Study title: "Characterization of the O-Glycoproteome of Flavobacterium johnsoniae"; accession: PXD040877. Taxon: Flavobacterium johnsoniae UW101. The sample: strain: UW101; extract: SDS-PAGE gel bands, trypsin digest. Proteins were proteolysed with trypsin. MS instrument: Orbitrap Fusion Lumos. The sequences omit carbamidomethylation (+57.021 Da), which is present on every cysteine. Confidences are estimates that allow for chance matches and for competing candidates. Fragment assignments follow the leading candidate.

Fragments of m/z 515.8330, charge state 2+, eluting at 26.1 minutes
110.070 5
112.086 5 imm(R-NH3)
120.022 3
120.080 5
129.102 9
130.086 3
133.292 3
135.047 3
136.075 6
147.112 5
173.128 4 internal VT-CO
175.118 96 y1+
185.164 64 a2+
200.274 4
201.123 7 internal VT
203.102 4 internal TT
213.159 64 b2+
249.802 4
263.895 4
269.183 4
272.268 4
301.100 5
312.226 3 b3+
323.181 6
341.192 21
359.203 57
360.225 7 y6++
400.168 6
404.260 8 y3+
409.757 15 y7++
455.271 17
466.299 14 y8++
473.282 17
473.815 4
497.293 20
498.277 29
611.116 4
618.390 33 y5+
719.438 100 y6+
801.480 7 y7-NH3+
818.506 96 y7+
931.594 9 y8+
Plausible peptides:
- VLVTTLTKR [99%]
Modifications: none
Molecular formula: C46H87N13O13
Calculated mass: 1029.6546 Da
Mass error: -3.1 ppm
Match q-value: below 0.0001
Precursor neutral mass: 1029.651 Da